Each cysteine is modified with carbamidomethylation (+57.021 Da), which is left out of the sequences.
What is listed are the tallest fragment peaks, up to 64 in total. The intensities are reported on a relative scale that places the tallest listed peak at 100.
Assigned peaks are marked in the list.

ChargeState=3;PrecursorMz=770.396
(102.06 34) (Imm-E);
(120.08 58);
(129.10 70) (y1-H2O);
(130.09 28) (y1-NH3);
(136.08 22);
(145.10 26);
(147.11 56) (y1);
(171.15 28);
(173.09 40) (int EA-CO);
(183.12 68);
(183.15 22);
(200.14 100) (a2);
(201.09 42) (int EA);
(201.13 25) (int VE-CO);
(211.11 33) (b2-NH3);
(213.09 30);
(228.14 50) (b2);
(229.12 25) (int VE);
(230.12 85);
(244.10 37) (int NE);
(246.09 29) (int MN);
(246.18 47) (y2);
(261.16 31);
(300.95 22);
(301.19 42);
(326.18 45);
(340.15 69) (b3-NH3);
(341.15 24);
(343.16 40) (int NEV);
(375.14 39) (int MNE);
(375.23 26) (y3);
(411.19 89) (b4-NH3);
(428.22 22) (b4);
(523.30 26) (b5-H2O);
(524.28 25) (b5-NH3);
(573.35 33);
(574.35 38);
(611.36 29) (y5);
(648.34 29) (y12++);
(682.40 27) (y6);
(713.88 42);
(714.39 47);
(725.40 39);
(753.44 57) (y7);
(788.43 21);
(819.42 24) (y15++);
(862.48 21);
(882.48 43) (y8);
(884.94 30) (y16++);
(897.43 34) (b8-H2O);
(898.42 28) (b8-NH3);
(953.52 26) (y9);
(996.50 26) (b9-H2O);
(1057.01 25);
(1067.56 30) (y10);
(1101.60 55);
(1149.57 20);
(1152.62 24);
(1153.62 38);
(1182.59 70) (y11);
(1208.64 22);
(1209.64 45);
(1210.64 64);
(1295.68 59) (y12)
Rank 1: QVEAIMNEVIDNAEAAHVEVK
Est. probability: 99%
Monoisotopic mass: 2308.1369 Da | Bond coverage: 15 of 20 | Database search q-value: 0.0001 | Organism: Carnobacterium maltaromaticum | Precursor neutral mass: 2308.166 Da

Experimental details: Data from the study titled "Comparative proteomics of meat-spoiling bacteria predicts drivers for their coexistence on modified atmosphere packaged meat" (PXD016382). Conditions of this sample: material: bacterial cells; medium: meat simulation medium; time: exponential growth phase. Proteins were digested with trypsin. How were the spectra acquired? On Q Exactive HF-X, using HCD.